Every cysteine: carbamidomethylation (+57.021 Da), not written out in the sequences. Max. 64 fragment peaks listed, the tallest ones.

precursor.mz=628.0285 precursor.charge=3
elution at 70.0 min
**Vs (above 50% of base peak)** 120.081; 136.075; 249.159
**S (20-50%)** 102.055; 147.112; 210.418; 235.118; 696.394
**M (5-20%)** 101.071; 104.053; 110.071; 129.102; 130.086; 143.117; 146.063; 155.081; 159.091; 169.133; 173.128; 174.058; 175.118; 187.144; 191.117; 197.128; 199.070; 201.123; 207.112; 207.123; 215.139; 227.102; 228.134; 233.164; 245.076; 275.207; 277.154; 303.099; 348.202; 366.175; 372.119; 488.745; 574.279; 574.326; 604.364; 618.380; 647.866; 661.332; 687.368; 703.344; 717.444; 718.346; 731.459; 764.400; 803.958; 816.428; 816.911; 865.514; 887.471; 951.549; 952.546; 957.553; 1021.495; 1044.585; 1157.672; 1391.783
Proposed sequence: YLTIPHISPELSLSAIK
Confidence in the match: 0.99
Other candidates: -
Modifications: none | Theoretical neutral mass: 1881.0612 Da | Precursor mass error: +1.3 ppm | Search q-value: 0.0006 | From protein: Nuclear pore complex protein Nup205-like (LOC116288898, A0A6P8H800) | Protein positions: 904-920
Annotated peaks: Imm-E at 102.055; Imm-H at 110.071; y1-H2O at 129.102; y1-NH3 at 130.086; Imm-Y at 136.075; y1 at 147.112; int LT-CO at 187.144; int LT-H2O at 197.128; y4-NH3²⁺ at 201.123; int PH-CO at 207.123; int LT at 215.139; int PE at 227.102; int PH at 235.118; a2 at 249.159; b2 at 277.154; int IPH at 348.202; y6 at 618.380; y12²⁺ at 647.866; y13²⁺ at 696.394; y7 at 731.459; y9 at 957.553; y10 at 1044.585; y11 at 1157.672; y13 at 1391.783

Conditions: The sample derives from Actinia fragacea. Experimental condition: material: nematocysts; extract: SDT buffer protein extract, trypsin digest. Digestion protease: trypsin. The spectra were recorded on Q Exactive HF.